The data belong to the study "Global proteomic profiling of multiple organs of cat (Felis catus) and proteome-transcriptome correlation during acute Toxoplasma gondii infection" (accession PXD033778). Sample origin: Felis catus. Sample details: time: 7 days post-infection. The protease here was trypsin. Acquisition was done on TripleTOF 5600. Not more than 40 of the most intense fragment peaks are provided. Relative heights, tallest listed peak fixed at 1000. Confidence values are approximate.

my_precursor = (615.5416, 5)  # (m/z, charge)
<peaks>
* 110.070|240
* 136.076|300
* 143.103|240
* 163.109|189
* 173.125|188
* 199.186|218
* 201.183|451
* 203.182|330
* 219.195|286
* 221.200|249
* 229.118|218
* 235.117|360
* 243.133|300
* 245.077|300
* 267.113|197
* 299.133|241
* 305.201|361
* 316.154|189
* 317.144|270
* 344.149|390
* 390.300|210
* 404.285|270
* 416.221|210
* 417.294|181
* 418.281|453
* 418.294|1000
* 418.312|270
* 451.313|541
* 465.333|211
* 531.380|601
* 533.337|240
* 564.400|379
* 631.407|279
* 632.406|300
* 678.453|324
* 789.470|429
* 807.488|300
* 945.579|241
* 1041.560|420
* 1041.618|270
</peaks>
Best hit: [iTRAQ8plex]-LIEESSIDEVVVTNTVPHEVQK[iTRAQ8plex] (0.90)
Mods: an iTRAQ 8-plex tag on the N-terminus and an iTRAQ 8-plex tag on K22; Chemical formula: C121[13C]14H225N33[15N]2O45; Calculated mass: 3072.6804 Da; Precursor mass error: -2.9 ppm; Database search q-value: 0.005; Protein's organism: Felis catus
Peak identities: 418.294 = b1, 531.380 = b2, 451.313 = y1, 789.470 = b4, 678.453 = y3, 807.488 = y4, 317.144 = internal TNT, 1041.618 = y6, 299.133 = internal TNT-H2O, 110.070 = H immonium, 390.300 = a1